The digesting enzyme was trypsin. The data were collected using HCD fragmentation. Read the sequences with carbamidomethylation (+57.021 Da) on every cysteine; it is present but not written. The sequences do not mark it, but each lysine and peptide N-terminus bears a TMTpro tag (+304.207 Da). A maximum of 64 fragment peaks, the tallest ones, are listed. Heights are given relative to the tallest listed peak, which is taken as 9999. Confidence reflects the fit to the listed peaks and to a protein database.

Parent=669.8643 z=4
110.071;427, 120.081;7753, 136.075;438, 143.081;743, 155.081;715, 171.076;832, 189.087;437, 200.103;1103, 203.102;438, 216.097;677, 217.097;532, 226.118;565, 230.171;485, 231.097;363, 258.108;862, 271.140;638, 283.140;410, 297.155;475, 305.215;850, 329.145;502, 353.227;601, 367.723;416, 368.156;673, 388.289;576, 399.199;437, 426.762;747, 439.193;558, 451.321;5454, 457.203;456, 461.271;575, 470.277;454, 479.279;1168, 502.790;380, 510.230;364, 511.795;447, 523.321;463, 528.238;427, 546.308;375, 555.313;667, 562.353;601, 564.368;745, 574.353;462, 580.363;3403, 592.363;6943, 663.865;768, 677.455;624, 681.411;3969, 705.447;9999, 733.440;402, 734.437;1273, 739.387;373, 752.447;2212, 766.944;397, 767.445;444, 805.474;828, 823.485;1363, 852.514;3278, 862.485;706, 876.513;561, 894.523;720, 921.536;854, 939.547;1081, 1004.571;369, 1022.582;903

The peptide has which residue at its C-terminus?
K, that is, lysine.

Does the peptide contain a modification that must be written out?
No modification to report.

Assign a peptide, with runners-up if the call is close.
SSLIFSTSQAEGAAGAAAATEK [very strong]

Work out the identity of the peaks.
imm F 120.081
internal-AA 143.081
internal-ST-H2O 171.076
internal-ST 189.087
internal-QA 200.103
internal-TE-CO 203.102
internal-SQ 216.097
internal-TE 231.097
internal-AEG 258.108
internal-AAGA 271.140
whole tag 305.215
internal-QAE 329.145
y4-H2O^2 367.723
y1 451.321
b2-H2O 461.271
b2 479.279
y8-H2O^2 502.790
y8^2 511.795
y2-H2O 562.353
a3 564.368
b3-H2O 574.353
y2 580.363
b3 592.363
a4 677.455
y3 681.411
b4 705.447
y4-H2O 734.437
y4 752.447
y5-H2O 805.474
y5 823.485
b5 852.514
y6-H2O 876.513
y6 894.523
b6-H2O 921.536
b6 939.547
y8-H2O 1004.571
y8 1022.582